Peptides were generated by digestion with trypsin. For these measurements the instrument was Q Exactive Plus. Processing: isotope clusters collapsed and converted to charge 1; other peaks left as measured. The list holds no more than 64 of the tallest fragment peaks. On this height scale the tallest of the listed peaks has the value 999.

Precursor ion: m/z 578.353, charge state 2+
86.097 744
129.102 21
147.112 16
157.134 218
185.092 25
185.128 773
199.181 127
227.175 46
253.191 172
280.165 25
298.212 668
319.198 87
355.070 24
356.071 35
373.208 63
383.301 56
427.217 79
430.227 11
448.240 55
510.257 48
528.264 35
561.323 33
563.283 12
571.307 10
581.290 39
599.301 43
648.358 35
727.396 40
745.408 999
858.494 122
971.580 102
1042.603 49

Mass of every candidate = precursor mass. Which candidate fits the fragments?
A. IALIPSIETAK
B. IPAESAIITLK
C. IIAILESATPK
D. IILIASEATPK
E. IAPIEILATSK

Best fit: A

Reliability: 0.99
Fragment matches:
ion	m/z
y7	745.41
b2	185.13
Imm-L/I	86.10
b3	298.21
a2	157.13
LI-CO internal	199.18
y8	858.49
y9	971.58
y3	319.20
PSIE internal	427.22
y7++	373.21
y4	448.24
LI internal	227.18
PSIETA internal	599.30
y7-H2O	727.40
y6	648.36
PSIET internal	528.26
y5	561.32
PS internal	185.09
y1-H2O	129.10
y1	147.11
y4-H2O	430.23